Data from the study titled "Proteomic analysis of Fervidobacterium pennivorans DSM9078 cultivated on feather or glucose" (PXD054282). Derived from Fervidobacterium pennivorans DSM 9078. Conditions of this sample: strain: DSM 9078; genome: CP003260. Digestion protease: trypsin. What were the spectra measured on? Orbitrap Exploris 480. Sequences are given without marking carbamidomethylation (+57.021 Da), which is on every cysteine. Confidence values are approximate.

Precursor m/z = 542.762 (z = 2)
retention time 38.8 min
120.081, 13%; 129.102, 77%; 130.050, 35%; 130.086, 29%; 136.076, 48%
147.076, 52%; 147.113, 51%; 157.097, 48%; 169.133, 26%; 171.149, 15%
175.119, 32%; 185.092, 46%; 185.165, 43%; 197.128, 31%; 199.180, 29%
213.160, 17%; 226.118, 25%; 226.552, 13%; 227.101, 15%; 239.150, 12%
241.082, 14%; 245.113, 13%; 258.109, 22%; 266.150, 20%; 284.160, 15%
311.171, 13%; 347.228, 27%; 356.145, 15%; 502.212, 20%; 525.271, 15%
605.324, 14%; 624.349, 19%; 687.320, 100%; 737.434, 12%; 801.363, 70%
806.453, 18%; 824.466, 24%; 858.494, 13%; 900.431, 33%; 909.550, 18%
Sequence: SPVNPWNDR (0.99)
Formula: C47H69N15O15; Calculated monoisotopic mass: 1083.5098 Da; Intensity explained: 33%; Protein's organism: Fervidobacterium pennivorans
Assigned peaks: 175.119 y1, 687.320 y5, 801.363 y6, 900.431 y7, 185.092 b2, 284.160 b3, 266.150 b3-H2O, 157.097 a2, 311.171 int. PVN